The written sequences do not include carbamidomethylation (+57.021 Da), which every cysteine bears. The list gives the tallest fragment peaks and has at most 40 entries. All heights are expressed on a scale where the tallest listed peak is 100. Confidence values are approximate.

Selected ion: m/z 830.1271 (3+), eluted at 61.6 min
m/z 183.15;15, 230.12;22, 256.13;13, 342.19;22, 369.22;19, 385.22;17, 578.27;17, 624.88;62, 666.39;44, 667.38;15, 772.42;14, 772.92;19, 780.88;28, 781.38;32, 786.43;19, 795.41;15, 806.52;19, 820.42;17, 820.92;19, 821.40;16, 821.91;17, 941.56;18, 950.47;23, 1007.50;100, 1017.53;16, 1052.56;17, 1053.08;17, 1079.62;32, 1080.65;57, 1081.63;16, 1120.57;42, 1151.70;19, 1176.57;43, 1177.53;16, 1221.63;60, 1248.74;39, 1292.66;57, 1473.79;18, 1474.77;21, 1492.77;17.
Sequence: no reliable match

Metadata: The sample was taken from Homo sapiens. Sample details: strain: HK-2; material: cells. Protein digestion was performed with trypsin. Acquisition: HCD on Q Exactive.